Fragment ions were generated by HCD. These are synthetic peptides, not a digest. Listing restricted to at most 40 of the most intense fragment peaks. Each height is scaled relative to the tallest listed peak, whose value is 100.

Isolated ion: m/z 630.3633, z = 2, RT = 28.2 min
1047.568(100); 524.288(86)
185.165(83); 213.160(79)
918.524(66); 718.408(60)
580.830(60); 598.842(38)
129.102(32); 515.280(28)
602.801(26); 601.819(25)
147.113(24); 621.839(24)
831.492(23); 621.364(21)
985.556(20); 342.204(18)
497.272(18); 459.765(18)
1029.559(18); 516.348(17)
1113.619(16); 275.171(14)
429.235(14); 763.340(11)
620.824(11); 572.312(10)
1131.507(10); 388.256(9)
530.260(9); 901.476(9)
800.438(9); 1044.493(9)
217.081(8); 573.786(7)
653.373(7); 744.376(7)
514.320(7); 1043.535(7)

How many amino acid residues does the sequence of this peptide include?
11 residues.

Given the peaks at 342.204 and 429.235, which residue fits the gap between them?
A difference of 87.031 is observed; it matches serine (S), residue mass 87.032.

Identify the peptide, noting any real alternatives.
VLESLSDKIQK
Estimated confidence: almost certain, 99%

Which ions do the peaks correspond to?
y1-H2O = 129.102, y1 = 147.113, a2 = 185.165, b2 = 213.160, internal ES = 217.081, y2 = 275.171, b3 = 342.204, y3 = 388.256, b4 = 429.235, y8++ = 459.765, y9-H2O++ = 515.280, y4 = 516.348, y9++ = 524.288, y10-NH3++ = 572.312, y10++ = 580.830, prec-H2O++ = 621.364, y6 = 718.408, b7 = 744.376, y7 = 831.492, y8 = 918.524, b9 = 985.556, y9-H2O = 1029.559, y9 = 1047.568, b10 = 1113.619